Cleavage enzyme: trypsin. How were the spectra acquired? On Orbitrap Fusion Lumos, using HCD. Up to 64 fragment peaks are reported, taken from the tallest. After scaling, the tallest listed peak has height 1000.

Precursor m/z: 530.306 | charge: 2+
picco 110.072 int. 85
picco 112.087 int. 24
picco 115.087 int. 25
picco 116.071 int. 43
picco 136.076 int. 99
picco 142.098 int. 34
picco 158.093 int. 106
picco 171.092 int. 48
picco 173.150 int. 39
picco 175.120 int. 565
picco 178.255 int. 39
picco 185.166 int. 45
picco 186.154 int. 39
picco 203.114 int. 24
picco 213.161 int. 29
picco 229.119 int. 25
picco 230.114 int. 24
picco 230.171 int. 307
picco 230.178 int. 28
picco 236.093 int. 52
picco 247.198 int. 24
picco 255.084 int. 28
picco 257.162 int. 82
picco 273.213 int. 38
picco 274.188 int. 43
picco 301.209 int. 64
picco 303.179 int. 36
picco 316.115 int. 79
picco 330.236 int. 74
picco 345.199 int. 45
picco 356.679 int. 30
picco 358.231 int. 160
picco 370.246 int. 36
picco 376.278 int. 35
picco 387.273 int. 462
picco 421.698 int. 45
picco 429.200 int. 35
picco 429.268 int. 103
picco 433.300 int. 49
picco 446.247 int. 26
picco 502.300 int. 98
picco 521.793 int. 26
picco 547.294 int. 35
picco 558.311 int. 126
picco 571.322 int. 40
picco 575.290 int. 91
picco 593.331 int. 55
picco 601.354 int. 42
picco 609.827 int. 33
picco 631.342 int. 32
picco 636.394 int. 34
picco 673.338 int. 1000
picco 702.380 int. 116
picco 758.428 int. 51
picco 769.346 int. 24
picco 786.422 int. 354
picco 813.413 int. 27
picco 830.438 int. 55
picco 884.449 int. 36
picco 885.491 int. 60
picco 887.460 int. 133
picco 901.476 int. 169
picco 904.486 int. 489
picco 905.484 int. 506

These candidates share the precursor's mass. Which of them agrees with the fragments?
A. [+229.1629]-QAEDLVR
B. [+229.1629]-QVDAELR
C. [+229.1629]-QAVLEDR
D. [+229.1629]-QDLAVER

A: [+229.1629]-QAEDLVR. The b and y ions that match come to 12 for A, 4 for B, 6 for C and 4 for D.

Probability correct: 0.99
Fragment assignments: Imm-R-NH3 112.087 | y1-NH3 158.093 | y1 175.120 | internal LV-CO 185.166 | internal LV 213.161 | internal DL 229.119 | tag ion 230.171 | y2-NH3 257.162 | y2 274.188 | internal AED 316.115 | a1 330.236 | b1 358.231 | y3-NH3 370.246 | y3 387.273 | internal AEDL 429.200 | b2 429.268 | y4 502.300 | precursor-NH3^2+ 521.793 | b3 558.311 | y5 631.342 | b4 673.338 | y6 702.380 | a5 758.428 | b5 786.422 | b6 885.491